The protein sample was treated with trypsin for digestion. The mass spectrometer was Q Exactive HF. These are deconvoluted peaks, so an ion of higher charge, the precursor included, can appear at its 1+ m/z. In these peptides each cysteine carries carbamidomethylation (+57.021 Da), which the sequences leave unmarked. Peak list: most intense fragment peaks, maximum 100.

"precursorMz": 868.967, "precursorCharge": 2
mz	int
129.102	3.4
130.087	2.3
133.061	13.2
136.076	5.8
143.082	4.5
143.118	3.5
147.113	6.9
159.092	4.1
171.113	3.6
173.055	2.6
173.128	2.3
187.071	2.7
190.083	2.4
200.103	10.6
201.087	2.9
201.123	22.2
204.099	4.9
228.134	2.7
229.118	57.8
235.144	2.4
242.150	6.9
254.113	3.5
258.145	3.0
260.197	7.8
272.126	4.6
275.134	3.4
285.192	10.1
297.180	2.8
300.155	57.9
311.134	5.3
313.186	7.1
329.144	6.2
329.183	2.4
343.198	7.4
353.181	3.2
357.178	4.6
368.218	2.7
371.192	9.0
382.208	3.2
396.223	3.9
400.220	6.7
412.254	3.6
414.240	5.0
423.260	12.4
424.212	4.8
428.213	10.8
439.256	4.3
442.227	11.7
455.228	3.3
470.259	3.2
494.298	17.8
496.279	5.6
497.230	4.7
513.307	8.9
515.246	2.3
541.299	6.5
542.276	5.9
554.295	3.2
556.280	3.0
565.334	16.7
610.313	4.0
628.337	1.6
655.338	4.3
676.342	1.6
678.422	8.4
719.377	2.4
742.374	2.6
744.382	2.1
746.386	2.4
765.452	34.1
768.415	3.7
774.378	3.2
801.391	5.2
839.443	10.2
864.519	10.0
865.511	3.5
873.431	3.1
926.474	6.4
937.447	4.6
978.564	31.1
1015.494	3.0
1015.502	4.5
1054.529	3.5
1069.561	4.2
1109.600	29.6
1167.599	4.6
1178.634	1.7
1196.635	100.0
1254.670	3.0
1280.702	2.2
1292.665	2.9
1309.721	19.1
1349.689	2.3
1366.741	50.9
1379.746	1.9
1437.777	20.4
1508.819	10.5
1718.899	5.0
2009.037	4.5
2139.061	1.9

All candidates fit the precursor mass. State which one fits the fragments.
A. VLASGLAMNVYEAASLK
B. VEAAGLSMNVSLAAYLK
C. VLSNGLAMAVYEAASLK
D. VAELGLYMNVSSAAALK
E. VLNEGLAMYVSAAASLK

Option B, VEAAGLSMNVSLAAYLK.

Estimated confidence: confident, 99%
Fragment ions:
147.11 y1
260.20 y2
423.26 y3
494.30 y4
565.33 y5
678.42 y6
765.45 y7
864.52 y8
978.56 y9
1109.60 y10
1196.64 y11
1309.72 y12
1366.74 y13
1437.78 y14
1508.82 y15
229.12 b2
300.16 b3
371.19 b4
428.21 b5
541.30 b6
129.10 y1-H2O
130.09 y1-NH3
1178.63 y11-H2O
353.18 b4-H2O
201.12 a2
343.20 a4
400.22 a5
513.31 a6
143.08 internal AA
143.12 internal GL-CO
171.11 internal GL
200.10 internal AAG
201.09 internal EA
242.15 internal AGL
254.11 internal EAA-H2O
258.15 internal GLS
272.13 internal EAA
313.19 internal AAGL
329.14 internal EAAG
329.18 internal AGLS
136.08 imm. Y